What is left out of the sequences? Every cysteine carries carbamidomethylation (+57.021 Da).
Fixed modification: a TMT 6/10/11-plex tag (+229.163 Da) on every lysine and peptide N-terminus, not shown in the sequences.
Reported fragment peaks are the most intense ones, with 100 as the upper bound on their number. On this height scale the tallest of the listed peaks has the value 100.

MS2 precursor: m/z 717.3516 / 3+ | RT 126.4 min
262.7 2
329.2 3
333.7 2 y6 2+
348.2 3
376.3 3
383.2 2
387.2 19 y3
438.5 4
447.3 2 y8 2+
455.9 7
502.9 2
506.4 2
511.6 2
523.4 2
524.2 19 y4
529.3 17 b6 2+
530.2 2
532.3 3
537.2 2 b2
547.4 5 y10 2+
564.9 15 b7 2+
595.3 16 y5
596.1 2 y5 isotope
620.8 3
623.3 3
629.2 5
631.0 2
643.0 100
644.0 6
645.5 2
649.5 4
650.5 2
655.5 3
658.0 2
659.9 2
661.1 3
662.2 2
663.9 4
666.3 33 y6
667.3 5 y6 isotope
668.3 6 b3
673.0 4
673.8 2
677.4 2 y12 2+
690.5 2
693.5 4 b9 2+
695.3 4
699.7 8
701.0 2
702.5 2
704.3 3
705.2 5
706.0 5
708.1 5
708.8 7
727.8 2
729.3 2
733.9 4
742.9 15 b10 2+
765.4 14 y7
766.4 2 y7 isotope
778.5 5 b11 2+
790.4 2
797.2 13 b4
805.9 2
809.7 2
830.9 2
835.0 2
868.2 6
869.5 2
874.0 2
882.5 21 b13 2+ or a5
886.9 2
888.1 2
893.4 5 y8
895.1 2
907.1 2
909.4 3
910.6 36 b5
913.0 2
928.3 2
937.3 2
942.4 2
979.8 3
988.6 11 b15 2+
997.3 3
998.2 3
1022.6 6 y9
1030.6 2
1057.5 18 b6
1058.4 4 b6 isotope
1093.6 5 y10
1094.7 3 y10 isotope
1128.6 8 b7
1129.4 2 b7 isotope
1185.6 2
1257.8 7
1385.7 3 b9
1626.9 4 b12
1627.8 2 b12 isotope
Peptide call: CFMELFAEQVAAHPDR
Confidence in the match: 0.99
PTMs: only the fixed ones
Precursor mass error: +2.0 ppm
Cleavages seen: 13 of 15

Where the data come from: Species of origin: Paratrimastix pyriformis. Recorded for this sample: material: cells; tmt channels: differential centrifugation subcellular fractions (LOPIT). Protein digestion was performed with trypsin. Which instrument and fragmentation? Orbitrap Fusion and CID. Fragment m/z values are accurate only to about 0.5.